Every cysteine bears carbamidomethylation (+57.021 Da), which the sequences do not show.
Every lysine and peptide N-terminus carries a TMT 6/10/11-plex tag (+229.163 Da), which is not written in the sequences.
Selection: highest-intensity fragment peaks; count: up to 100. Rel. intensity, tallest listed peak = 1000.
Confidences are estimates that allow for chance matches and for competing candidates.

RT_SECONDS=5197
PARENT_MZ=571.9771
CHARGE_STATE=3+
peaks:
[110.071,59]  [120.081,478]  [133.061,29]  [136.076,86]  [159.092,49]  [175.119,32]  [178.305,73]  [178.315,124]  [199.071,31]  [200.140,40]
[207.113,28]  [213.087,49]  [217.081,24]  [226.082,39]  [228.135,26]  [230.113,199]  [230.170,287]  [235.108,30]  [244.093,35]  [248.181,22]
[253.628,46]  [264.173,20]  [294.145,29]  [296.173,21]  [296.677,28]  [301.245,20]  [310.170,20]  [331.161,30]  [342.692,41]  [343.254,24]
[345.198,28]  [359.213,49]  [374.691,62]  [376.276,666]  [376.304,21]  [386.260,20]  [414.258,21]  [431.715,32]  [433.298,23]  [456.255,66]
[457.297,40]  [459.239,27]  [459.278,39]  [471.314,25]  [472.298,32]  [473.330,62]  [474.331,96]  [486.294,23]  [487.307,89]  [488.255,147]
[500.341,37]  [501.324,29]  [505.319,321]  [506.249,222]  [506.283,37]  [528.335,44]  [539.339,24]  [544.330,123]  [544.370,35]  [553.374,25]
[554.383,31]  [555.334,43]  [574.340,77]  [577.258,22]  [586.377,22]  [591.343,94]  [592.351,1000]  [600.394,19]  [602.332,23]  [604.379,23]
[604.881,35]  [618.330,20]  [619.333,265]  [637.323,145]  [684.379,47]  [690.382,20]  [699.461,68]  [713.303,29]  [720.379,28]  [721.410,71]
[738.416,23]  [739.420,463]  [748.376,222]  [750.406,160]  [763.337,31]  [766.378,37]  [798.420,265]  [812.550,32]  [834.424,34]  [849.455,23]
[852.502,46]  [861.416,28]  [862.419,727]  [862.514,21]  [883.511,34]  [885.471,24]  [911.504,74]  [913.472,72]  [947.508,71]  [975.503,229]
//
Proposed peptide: EM[Oxidation]LENLFSEK
How sure: high, 99%
Molecular formula: C70[13C]8H126N14[15N]2O24S
Error: +2.0 ppm
Matched intensity: 67%
Observed mass: 1712.909 Da
Order taken from the database: none
Peak labels:
* 120.08 = imm(F)
* 199.07 = int(SE-H2O)
* 200.14 = int(NL-CO)
* 207.11 = int(FS-CO)
* 217.08 = int(SE)
* 226.08 = int(EN-H2O)
* 228.14 = int(NL)
* 230.17 = cleaved tag
* 235.11 = int(FS)
* 244.09 = int(EN)
* 296.68 = y3^2
* 359.21 = b1
* 376.28 = y1
* 487.31 = y2-H2O
* 505.32 = y2
* 506.25 = b2
* 555.33 = b3-CH4SO
* 574.34 = y3-H2O
* 591.34 = a3
* 592.35 = y3
* 619.33 = b3
* 684.38 = b4-CH4SO
* 720.38 = a4
* 721.41 = y4-H2O
* 739.42 = y4
* 748.38 = b4
* 798.42 = b5-CH4SO
* 834.42 = a5
* 852.50 = y5
* 862.42 = b5
* 911.50 = b6-CH4SO
* 947.51 = a6
* 975.50 = b6

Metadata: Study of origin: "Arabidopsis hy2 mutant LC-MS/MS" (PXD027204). Sample: Arabidopsis thaliana. The sample: strain: Col-4; material: seedlings; genotype: wild type; medium: half-strength Murashige and Skoog, 1% sucrose, agar; fraction: 5. Protease used: trypsin. MS/MS on Orbitrap Fusion Lumos, fragmentation by HCD.